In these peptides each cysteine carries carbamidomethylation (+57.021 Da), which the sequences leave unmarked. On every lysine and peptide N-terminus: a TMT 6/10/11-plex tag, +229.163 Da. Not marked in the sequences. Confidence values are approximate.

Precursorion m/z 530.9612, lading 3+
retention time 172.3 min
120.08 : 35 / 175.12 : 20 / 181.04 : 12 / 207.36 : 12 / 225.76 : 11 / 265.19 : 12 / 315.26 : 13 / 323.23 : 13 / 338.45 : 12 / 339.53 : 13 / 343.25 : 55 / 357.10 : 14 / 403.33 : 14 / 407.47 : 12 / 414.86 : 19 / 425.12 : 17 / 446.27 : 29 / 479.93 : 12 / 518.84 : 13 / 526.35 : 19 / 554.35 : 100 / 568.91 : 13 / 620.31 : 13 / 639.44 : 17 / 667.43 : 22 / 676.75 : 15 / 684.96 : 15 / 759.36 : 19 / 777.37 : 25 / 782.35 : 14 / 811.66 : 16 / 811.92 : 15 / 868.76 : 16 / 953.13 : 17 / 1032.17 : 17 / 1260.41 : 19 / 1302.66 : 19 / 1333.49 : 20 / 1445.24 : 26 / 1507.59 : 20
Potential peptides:
1. IPNIFDTDSALR (firm)
Chemical formula: C68[13C]4H116N17[15N]O22; Calculated mass: 1589.8616 Da; Precursor error: +0.1 ppm; Explained intensity: 45%; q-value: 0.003; From protein: Uncharacterized protein (MGAL_10B081893, A0A8B6C383); Residues: 253-264; Neutral mass: 1589.862 Da
Fragment annotation: y1 at 175.12; y4 at 446.27; y7 at 777.37; b1 at 343.25; b3 at 554.35; b4 at 667.43; y7-H2O at 759.36; a1 at 315.26; a3 at 526.35; a4 at 639.44; imm F at 120.08

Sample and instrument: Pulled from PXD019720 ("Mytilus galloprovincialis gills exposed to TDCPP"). Sample source (organism): Mytilus galloprovincialis. Sample details: run type: fraction series; material: gills; mixed conditions: control, solvent control (acetone) and TDCPP 10 µg/L at 7 and 28 days; extract: high pH reversed-phase peptide fraction; fraction: fraction 6. Enzyme: trypsin. Tandem mass spectra were obtained on LTQ Orbitrap Elite.